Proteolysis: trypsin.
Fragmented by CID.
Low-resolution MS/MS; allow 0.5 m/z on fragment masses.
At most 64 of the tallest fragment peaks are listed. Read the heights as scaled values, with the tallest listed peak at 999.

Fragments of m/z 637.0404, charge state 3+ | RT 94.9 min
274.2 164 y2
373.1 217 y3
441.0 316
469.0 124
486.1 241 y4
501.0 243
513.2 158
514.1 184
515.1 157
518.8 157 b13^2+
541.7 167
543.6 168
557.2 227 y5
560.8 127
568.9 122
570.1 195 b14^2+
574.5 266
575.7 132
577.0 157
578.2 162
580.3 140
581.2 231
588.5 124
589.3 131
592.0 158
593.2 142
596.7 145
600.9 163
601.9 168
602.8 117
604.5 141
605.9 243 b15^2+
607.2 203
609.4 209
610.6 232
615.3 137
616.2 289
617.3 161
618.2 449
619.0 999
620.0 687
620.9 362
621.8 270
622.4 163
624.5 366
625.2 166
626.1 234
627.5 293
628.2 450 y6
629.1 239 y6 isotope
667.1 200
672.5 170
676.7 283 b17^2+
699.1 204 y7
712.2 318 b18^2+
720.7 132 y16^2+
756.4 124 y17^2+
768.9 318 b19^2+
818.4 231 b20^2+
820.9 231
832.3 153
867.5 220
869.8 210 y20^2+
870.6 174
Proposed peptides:
#1 AVVGAAVVGAAAVCAAAALVVR | 99%
Modified residues: none
Calculated monoisotopic mass: 1908.0979 Da
Matched intensity: 27%
Bond coverage: 11 of 21
Observed mass: 1908.099 Da
Order not shown by the fragments: A1-V2, V3-A5, V7-V13, V21-R22